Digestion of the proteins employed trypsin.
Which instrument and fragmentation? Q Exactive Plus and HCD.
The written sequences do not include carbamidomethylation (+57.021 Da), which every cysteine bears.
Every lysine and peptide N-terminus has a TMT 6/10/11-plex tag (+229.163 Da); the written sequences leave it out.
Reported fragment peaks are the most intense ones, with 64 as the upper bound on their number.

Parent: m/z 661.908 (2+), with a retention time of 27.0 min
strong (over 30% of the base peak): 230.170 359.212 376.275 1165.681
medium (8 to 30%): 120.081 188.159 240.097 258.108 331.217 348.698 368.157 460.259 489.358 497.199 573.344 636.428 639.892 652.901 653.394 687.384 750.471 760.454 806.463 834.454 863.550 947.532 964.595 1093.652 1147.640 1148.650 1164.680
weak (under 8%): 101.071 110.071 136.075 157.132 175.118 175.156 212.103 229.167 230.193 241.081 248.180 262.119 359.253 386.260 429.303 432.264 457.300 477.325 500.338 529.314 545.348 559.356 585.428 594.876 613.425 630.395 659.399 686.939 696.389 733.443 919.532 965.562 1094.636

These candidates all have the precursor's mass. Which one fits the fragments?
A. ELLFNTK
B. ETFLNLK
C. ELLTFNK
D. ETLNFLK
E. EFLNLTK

D, sequence ETLNFLK. Count of matched b and y ions: 5 for A, 8 for B, 4 for C, 12 for D and 5 for E.

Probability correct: 99%
Peak assignments:
F immonium 120.081
cleaved tag 230.170
int. NF 262.119
a1 331.217
b1 359.212
y1 376.275
a2 432.264
b2 460.259
y2 489.358
a3 545.348
b3 573.344
y3 636.428
precursor-18^2 652.901
precursor-17^2 653.394
b4 687.384
y4-17 733.443
y4 750.471
a5 806.463
b5 834.454
y5 863.550
b6 947.532
y6 964.595